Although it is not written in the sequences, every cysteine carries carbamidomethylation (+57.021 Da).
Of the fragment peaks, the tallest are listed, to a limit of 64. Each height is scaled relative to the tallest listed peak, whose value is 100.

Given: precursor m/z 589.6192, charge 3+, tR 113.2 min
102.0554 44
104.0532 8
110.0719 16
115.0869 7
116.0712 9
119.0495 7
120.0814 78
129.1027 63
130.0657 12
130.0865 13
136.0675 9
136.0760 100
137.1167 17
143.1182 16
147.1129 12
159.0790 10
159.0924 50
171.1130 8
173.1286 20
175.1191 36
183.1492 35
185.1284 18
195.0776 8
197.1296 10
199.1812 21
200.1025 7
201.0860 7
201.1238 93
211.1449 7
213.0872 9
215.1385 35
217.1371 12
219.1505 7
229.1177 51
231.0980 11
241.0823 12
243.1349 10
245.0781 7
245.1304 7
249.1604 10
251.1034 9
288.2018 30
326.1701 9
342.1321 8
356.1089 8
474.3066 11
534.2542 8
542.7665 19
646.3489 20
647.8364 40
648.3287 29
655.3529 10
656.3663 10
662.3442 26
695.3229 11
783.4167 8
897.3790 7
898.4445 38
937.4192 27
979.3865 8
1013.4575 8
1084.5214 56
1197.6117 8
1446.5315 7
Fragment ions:
175.1191	y1
288.2018	y2
655.3529	y5
783.4167	y6
898.4445	y7
1084.5214	y8
542.7665	y8^2
1197.6117	y9
647.8364	y10^2
229.1177	b2
534.2542	y8-NH3^2
201.1238	a2
326.1701	internal-DPI
342.1321	internal-EDP
102.0554	Imm-E
110.0719	Imm-H
159.0924	Imm-W
First choice: VEEDPIWDQETHLR
Match probability: 0.99
Modified residues: none | Formula: C77H115N21O27 | Matched intensity: 40% | Source protein: Zinc finger and SCAN domain-containing protein 31 (ZSCAN31, Q96LW9) | Protein positions: 15-28

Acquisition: Species sampled: Homo sapiens. Conditions of this sample: material: prostate tissue (FFPE radical prostatectomy); extract: whole cell protein extract, SAX fractionated; method: Super-SILAC spike-in reference, Q Exactive. The sample was digested using trypsin. The fragments were produced by HCD.